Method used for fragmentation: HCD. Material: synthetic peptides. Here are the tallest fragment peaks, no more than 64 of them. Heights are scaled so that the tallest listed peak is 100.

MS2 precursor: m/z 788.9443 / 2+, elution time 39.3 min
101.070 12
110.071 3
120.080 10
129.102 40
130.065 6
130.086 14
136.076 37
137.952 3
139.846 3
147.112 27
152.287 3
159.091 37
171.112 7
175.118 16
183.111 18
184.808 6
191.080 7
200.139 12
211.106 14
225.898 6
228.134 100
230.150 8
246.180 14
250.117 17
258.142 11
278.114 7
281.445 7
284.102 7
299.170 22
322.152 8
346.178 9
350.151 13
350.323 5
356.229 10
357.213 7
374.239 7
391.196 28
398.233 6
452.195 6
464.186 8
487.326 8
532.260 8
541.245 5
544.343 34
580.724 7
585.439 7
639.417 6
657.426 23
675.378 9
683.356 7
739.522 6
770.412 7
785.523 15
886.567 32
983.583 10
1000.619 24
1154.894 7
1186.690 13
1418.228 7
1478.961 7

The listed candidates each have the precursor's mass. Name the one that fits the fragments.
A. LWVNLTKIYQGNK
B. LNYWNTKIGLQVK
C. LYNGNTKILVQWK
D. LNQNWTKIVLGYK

B, sequence LNYWNTKIGLQVK.

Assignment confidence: confident
Fragment annotation: 228.134 (b2), 129.102 (y1-H2O), 159.091 (immonium W), 136.076 (immonium Y), 544.343 (y5), 886.567 (y8), 391.196 (b3), 147.112 (y1), 1000.619 (y9), 657.426 (y6), 299.170 (internal-GLQ), 250.117 (internal-NY-CO), 785.523 (y7), 211.106 (b2-NH3), 130.086 (y1-NH3), 246.180 (y2), 1186.690 (y10), 350.151 (internal-YW), 101.070 (immonium Q), 200.139 (a2), 983.583 (y9-NH3), 356.229 (y3-H2O), 675.378 (y11++), 230.150 (internal-TK), 322.152 (internal-YW-CO), 487.326 (y4), 171.112 (internal-IG), 374.239 (y3), 357.213 (y3-NH3), 278.114 (internal-NY)